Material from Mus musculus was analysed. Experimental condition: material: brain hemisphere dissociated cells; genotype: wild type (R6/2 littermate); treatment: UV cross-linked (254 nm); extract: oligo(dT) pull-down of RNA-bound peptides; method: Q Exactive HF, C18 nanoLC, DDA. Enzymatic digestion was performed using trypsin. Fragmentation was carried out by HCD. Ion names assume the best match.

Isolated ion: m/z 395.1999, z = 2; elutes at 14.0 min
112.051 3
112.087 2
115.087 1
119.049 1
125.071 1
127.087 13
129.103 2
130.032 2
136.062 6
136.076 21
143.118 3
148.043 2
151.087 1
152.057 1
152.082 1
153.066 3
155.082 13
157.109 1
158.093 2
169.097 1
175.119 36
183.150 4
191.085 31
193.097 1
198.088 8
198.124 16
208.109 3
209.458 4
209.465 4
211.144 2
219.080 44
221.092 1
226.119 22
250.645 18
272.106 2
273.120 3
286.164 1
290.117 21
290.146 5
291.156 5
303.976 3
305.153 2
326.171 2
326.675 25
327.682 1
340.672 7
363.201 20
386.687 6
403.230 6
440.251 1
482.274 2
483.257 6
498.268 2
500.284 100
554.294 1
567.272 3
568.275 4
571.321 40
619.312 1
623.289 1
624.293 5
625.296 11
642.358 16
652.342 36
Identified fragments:
imm(R-NH3) 112.09
b2-CH4SO+ 155.08
y1-H2O+ 157.11
y1-NH3+ 158.09
int. AP 169.10
y1+ 175.12
int. PI-CO 183.15
a2+ 191.09
int. PI 211.14
b2+ 219.08
b3-CH4SO+ 226.12
y4++ 250.65
b3-H2O+ 272.11
y2-NH3+ 273.12
y5++ 286.16
b3+ 290.12
y2+ 290.15
int. PID 326.17
precursor-CH4SO++ 363.20
precursor-NH3++ 386.69
y3+ 403.23
y4-H2O+ 482.27
y4-NH3+ 483.26
y4+ 500.28
y5-NH3+ 554.29
y5+ 571.32
y6+ 642.36
Proposed sequence: M[+15.9949]AAPIDR (99%)
PTMs: oxidation on M1
Molecular formula: C32H56N10O11S
Theoretical neutral mass: 788.3851 Da
Precursor mass error: +0.2 ppm
Matched intensity: 66%
Protein: Heterogeneous nuclear ribonucleoprotein M (Hnrnpm, Q9D0E1)
Taxon: Mus musculus
Precursor neutral mass: 788.385 Da
Order not shown by the fragments: none